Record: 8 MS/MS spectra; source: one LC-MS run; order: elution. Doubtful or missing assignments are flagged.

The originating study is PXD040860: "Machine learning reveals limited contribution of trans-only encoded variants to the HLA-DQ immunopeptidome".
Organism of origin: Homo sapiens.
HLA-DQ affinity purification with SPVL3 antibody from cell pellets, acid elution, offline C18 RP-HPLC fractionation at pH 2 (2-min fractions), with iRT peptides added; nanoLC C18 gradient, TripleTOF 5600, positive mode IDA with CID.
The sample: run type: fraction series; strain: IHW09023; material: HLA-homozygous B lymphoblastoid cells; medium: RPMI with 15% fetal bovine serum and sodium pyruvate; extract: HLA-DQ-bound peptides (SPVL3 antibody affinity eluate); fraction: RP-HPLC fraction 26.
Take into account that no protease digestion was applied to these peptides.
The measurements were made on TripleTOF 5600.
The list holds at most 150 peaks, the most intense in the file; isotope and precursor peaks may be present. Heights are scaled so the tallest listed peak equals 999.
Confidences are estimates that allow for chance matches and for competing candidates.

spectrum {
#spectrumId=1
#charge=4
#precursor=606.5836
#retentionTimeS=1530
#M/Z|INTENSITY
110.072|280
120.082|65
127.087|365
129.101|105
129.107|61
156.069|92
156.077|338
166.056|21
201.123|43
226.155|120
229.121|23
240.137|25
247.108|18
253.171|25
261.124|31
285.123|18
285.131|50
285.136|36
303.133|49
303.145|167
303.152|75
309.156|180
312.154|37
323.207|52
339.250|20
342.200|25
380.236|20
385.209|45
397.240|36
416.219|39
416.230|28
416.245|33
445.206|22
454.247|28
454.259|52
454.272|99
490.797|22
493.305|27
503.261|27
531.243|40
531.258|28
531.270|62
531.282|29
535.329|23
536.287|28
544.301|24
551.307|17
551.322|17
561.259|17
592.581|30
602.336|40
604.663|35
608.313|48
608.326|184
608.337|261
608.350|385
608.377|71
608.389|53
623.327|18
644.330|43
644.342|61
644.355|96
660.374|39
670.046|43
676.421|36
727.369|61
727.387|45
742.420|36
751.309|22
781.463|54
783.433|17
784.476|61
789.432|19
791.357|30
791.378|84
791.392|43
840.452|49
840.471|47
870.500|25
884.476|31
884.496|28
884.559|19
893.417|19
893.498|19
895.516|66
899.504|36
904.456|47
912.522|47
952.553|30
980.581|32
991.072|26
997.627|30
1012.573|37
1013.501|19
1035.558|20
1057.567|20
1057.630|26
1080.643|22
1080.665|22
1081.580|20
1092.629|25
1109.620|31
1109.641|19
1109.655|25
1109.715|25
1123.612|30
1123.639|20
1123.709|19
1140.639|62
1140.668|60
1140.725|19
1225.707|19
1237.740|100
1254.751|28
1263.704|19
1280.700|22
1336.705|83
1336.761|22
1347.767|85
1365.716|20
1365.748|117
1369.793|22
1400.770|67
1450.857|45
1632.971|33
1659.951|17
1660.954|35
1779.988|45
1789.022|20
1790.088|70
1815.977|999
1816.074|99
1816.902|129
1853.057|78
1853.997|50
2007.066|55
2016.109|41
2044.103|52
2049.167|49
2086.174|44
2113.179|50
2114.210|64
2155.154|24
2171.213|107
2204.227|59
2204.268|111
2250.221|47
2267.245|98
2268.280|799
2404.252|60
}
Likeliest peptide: GPPKLDIRKEEKQIM(+15.99)IDIFH - 90%
Modified residues: oxidation on M15
Elemental formula: C109H179N29O31S
Monoisotopic mass: 2422.3043 Da
Annotation: 1815.98 = y14; 2268.28 = b19; 127.09 = a2; 156.08 = y1; 110.07 = immonium H; 608.34 = b6; 303.15 = y2; 226.16 = internal-PK; 2204.27 = b19-CH4SO; 454.27 = internal-PKLD; 791.38 = y6; 120.08 = immonium F; 644.34 = y5; 2044.10 = y16; 323.21 = internal-PPK; 840.47 = y7-CH4SO; 2250.22 = b19-H2O; 904.46 = y7; 727.39 = y6-CH4SO; 1779.99 = b15; 201.12 = internal-LD-CO; 670.05 = b17 3+; 602.34 = parent-NH3 4+; 285.14 = y2-H2O; 899.50 = y14-H2O 2+; 1632.97 = b14; 261.12 = internal-IM(+15.99); 416.23 = y3; 531.26 = y4; 493.31 = b5; 342.20 = internal-LDI; 2155.15 = y17-NH3; 229.12 = internal-LD; 380.24 = b4; 1263.70 = b11; 789.43 = y19 3+; 551.32 = internal-PPKLD

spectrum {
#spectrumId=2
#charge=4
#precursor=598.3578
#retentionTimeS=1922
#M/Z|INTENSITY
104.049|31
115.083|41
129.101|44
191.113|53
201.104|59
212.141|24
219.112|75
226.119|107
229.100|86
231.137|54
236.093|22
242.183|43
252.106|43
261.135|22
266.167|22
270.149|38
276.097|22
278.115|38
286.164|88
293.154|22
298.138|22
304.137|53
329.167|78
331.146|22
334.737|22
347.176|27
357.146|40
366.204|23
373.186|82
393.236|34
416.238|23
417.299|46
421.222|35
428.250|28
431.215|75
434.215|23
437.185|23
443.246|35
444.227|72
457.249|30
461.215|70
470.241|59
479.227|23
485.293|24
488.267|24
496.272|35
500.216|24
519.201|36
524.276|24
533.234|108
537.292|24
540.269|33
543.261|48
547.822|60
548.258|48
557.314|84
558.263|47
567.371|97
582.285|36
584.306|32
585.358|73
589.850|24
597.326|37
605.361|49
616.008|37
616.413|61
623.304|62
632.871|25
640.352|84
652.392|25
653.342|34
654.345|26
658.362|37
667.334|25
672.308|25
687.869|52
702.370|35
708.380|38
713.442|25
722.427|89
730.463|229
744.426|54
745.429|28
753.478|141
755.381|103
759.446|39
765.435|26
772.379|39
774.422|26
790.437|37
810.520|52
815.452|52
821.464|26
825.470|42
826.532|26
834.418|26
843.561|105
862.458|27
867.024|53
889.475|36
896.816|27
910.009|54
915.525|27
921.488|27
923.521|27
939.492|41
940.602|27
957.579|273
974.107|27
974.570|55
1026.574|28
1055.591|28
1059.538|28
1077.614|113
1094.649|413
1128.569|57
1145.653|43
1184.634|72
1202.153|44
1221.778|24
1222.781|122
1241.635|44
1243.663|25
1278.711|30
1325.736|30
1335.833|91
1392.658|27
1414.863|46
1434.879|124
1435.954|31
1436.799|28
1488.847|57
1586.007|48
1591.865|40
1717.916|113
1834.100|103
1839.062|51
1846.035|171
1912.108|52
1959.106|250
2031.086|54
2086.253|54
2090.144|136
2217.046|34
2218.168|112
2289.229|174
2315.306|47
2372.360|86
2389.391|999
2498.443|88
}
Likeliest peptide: PQFALTNIAVLKHNLNSLIKR - 99%
Modified residues: none
Elemental formula: C109H184N32O28
Monoisotopic mass: 2389.3958 Da
Annotation: 1094.65 = y9; 957.58 = y8; 730.46 = y6; 753.48 = y13 2+; 1434.88 = y12; 1222.78 = y10; 1077.61 = y9-NH3; 226.12 = b2; 843.56 = y7; 755.38 = b7-NH3; 1834.10 = y16; 1335.83 = y11; 722.43 = y19 3+; 557.31 = b5; 640.35 = b6-H2O; 373.19 = b3; 444.23 = b4; 616.41 = y5; 547.82 = y9 2+; 1488.85 = y13-NH3; 867.02 = y15 2+; 939.49 = b9-NH3; 772.38 = b7; 658.36 = b6; 540.27 = b5-NH3; 1278.71 = b12-H2O; 428.25 = internal-LNSL; 1055.59 = b10; 974.11 = y17 2+; 347.18 = internal-QFA; 826.53 = y7-NH3; 774.42 = b14 2+; 765.44 = b14-H2O 2+; 713.44 = y6-NH3

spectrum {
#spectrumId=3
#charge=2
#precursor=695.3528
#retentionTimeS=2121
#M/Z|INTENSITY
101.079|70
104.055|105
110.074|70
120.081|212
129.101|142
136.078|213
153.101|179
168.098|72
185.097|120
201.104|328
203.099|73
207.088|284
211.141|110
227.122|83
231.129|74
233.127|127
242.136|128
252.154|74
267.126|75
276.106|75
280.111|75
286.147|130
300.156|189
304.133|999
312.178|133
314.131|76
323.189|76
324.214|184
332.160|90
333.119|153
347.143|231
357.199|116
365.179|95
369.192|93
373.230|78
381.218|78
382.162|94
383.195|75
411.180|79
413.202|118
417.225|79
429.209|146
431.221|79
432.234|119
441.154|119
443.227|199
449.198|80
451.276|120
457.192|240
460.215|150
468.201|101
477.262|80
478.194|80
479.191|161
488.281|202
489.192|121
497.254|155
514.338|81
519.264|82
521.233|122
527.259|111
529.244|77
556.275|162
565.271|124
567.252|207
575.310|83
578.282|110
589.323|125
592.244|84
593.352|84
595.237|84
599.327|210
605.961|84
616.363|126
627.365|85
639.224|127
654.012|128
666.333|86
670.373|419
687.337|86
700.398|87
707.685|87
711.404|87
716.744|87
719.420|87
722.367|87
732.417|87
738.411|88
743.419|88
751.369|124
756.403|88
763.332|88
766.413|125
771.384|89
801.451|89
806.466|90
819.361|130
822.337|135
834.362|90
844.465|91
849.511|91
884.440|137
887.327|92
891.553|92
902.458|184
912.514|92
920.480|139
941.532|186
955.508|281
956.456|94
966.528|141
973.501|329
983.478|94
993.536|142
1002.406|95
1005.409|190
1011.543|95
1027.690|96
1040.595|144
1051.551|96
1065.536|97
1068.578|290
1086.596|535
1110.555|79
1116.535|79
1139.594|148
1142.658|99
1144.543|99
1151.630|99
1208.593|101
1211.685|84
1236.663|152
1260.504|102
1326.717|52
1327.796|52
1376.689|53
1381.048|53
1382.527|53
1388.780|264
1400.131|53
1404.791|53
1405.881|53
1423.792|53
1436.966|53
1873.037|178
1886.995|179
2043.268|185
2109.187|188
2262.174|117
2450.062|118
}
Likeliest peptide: MATPLLM(+15.99)QALPMG - 80%; or M(+15.99)ATPLLMQALPMG - 15%
The fragments leave the site open.
Annotation under the best match: 304.13 = b3; 1086.60 = b10; 670.37 = internal-PLLM(+15.99)QA; 973.50 = b9; 1068.58 = b10-H2O; 207.09 = y2; 955.51 = b9-H2O; 347.14 = internal-M(+15.99)QA; 599.33 = internal-PLLM(+15.99)Q; 902.46 = b8; 884.44 = b8-H2O; 104.06 = immonium M; 956.46 = b9-NH3; 763.33 = y7; 756.40 = b7-H2O; 627.37 = b6; 417.23 = y4; 383.20 = b4-H2O

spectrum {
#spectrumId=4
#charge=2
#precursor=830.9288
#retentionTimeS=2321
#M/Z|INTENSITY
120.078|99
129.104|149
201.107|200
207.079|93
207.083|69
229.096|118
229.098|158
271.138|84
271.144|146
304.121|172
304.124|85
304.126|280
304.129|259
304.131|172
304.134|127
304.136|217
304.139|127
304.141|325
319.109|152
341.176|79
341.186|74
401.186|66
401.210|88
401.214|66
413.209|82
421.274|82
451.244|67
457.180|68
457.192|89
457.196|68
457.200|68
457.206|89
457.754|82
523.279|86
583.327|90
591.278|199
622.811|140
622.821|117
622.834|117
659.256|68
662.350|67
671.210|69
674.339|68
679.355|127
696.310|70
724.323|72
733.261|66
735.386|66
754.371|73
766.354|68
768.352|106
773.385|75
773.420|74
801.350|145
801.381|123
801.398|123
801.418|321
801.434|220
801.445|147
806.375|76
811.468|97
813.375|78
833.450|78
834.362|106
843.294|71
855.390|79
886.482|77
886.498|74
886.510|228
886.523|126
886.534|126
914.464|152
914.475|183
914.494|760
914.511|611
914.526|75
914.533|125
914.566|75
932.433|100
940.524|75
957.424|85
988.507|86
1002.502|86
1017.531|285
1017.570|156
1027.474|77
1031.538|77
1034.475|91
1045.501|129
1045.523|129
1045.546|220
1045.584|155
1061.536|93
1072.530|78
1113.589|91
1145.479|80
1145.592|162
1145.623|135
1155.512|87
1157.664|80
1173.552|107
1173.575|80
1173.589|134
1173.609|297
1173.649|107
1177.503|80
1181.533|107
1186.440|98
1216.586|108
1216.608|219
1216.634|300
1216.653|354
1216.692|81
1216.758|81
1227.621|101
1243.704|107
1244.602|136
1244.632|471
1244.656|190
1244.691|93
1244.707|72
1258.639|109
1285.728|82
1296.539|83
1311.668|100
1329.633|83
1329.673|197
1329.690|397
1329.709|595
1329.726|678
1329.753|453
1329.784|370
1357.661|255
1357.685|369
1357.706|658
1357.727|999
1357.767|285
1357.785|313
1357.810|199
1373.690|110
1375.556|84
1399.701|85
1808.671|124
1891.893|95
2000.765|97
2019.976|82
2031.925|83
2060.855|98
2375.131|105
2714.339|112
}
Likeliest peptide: MRMATPLLMQALPMG - 99%
Modified residues: none
Elemental formula: C71H125N19O18S4
Monoisotopic mass: 1659.8333 Da
Annotation: 914.49 = b8; 1329.73 = a12; 1357.71 = b12; 1244.63 = b11; 801.42 = b7; 1216.63 = a11; 1017.53 = a9; 1045.55 = b9; 591.28 = b5; 1145.59 = a10; 1173.59 = b10; 679.36 = b12 2+; 304.13 = y3; 622.82 = b11 2+; 1373.69 = y13; 1227.62 = b11-NH3; 207.08 = y2; 401.21 = b7 2+; 523.28 = b9 2+; 457.75 = b8 2+; 886.50 = a8; 773.42 = a7; 401.19 = b3-H2O

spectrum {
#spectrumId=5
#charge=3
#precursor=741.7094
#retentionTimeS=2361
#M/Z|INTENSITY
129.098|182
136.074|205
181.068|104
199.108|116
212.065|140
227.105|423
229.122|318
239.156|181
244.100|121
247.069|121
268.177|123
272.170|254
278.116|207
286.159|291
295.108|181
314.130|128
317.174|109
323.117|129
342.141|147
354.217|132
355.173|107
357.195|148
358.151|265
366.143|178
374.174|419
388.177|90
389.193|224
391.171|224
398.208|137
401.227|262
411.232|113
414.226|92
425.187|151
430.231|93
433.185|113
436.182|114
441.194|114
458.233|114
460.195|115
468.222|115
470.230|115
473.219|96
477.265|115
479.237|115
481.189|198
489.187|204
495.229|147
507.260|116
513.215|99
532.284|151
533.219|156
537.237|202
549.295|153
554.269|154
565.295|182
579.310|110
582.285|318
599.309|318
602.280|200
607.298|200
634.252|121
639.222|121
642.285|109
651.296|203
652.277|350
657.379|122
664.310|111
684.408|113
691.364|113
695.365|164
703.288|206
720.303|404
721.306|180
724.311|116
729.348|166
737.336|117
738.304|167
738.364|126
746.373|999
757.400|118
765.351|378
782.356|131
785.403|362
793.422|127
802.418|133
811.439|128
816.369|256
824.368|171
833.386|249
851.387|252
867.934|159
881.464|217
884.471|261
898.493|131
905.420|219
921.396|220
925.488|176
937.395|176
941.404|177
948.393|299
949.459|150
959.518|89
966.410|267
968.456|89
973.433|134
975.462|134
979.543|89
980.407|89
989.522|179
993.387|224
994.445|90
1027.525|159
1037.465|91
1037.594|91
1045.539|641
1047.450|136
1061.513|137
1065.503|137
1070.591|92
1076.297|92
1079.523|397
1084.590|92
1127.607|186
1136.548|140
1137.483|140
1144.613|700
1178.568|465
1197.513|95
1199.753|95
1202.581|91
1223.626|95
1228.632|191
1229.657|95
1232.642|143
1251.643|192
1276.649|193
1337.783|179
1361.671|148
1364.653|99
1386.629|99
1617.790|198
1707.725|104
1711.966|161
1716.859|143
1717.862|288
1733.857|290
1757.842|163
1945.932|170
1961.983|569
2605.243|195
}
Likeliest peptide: IDPEFYNSIVWIKENNLE - 99%
Modified residues: none
Elemental formula: C103H151N23O32
Monoisotopic mass: 2222.0895 Da
Annotation: 746.37 = y6; 1144.61 = y9; 1045.54 = y8; 1178.57 = b10; 374.17 = internal-PEF; 1079.52 = b9; 765.35 = b6; 229.12 = b2; 948.39 = b8-H2O; 1717.86 = b14-NH3; 966.41 = b8; 358.15 = y3-NH3; 136.07 = immonium Y; 537.24 = internal-PEFY; 602.28 = b5; 1127.61 = y9-NH3; 989.52 = y16-NH3 2+; 1945.93 = b16-NH3; 738.30 = internal-PEFYNS; 729.35 = y6-NH3; 867.93 = b14 2+; 1027.53 = y8-H2O; 425.19 = internal-FYN; 949.46 = y15 2+; 1716.86 = b14-H2O; 1061.51 = b9-H2O; 973.43 = b16-NH3 2+; 802.42 = y13-H2O 2+; 811.44 = y13 2+; 1364.65 = b11; 430.23 = y7 2+

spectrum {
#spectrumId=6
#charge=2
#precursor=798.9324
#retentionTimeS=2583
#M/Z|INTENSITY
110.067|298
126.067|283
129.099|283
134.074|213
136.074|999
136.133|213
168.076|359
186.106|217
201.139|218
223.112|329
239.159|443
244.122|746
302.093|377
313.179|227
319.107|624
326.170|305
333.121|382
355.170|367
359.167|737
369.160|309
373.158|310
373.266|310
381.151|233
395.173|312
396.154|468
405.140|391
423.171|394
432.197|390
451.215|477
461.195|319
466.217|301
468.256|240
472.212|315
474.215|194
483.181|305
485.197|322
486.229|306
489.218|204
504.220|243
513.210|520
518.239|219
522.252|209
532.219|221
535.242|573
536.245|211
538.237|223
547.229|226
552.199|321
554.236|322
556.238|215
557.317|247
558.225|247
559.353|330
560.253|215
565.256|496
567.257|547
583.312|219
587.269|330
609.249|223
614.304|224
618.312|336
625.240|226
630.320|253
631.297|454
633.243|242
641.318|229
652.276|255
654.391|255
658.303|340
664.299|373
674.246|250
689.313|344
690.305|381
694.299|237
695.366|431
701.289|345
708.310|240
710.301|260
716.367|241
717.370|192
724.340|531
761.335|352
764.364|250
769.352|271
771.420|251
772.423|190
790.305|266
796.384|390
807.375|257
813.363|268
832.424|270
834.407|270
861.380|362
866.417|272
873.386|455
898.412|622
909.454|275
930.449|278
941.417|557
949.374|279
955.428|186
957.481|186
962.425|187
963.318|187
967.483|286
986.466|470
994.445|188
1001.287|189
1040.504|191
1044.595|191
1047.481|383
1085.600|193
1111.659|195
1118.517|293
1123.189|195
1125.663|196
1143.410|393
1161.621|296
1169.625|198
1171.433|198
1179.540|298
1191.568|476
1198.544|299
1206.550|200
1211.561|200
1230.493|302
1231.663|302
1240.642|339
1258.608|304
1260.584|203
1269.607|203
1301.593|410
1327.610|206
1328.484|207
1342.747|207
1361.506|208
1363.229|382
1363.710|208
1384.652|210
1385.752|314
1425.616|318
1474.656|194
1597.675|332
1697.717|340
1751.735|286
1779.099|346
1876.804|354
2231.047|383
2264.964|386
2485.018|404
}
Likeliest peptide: KDSVPSESLPITVQP - 60%
Annotation: 244.12 = b2; 326.17 = y3-NH3; 813.36 = b8-NH3; 654.39 = y6; 557.32 = y5; 614.30 = b6; 1040.50 = b10

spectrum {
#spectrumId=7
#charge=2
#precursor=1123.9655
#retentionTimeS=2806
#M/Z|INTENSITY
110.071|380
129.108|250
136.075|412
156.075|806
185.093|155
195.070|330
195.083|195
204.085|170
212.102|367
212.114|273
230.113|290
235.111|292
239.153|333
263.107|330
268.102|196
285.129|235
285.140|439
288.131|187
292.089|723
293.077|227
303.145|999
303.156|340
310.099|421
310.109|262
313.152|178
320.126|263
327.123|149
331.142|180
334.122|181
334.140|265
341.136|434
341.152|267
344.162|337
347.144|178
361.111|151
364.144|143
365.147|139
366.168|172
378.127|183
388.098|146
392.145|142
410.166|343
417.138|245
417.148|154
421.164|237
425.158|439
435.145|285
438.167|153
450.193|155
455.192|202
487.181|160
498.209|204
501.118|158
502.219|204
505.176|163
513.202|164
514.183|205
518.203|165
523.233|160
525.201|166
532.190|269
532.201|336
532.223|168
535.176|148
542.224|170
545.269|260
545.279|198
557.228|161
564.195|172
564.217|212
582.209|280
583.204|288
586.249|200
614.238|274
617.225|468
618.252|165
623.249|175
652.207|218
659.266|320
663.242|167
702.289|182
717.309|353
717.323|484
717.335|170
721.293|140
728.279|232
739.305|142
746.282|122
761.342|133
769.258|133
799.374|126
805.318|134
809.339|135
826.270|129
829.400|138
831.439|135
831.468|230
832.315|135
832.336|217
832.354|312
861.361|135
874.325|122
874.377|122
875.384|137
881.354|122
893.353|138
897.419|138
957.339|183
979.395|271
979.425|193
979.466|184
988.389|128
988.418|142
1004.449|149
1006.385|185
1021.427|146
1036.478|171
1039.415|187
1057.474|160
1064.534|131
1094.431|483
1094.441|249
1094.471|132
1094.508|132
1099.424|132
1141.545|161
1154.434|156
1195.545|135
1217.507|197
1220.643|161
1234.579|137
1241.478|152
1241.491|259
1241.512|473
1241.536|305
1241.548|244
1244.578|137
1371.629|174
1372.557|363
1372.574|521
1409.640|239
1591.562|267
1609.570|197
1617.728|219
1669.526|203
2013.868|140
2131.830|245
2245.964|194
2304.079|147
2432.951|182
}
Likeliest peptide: NPDQSGEFMFDFDGDEIFH - 99%
Modified residues: none
Elemental formula: C100H131N23O35S
Monoisotopic mass: 2245.8899 Da
Annotation: 303.15 = y2; 156.08 = y1; 717.32 = y6; 1241.51 = y10; 285.14 = y2-H2O; 310.10 = b3-NH3; 110.07 = immonium H; 212.10 = b2; 1372.56 = y11; 410.17 = internal-FDF; 195.07 = b2-NH3; 832.35 = y7; 435.15 = internal-DFDG; 582.21 = b6-NH3; 614.24 = internal-PDQSGE; 334.14 = internal-GEF; 320.13 = internal-FDG; 545.27 = y4; 1094.44 = y9; 728.28 = b7; 455.19 = b4; 979.43 = y8; 1006.39 = b9; 378.13 = internal-DFD; 542.22 = b5; 525.20 = b5-NH3; 438.17 = b4-NH3; 327.12 = b3; 875.38 = b8; 988.39 = b9-H2O

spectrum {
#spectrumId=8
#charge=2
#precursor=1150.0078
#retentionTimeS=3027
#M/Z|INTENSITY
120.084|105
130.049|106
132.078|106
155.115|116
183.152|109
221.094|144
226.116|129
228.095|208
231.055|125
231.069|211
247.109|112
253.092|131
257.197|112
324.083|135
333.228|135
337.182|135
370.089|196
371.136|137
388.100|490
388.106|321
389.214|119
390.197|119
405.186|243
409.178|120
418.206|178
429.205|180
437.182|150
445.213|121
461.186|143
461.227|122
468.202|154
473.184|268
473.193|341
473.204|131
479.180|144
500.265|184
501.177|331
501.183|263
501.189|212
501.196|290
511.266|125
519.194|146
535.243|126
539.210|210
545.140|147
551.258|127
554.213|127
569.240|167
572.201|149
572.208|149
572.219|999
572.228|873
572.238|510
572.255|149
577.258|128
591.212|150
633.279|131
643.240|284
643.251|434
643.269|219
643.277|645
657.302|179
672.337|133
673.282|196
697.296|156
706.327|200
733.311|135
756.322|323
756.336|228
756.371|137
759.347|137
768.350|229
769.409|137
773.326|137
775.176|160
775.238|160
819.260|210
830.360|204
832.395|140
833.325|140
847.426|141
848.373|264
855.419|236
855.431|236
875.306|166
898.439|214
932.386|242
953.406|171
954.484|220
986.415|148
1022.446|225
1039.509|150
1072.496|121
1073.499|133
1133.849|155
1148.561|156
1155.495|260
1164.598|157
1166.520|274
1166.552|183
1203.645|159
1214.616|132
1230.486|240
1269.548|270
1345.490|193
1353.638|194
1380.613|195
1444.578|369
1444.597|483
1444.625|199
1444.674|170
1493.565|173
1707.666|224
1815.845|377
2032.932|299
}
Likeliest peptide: (+42.01)-DDDIAALVVDNGSGM(+15.99)CKAGFAGD - 90%
Modified residues: acetylation on the N-terminus and oxidation on M15
Elemental formula: C94H147N25O38S2
Monoisotopic mass: 2297.9780 Da
Annotation: 572.22 = b5; 388.10 = b3; 643.25 = b6; 1815.85 = b18-H2O; 1444.58 = y15; 1166.52 = b11-NH3; 473.18 = a4; 501.18 = b4; 1230.49 = y13; 855.42 = b8; 768.35 = y8; 756.34 = b7; 954.48 = b9; 673.28 = y14 2+; 370.09 = b3-H2O; 1345.49 = y14; 554.21 = b5-H2O; 409.18 = y4; 130.05 = a1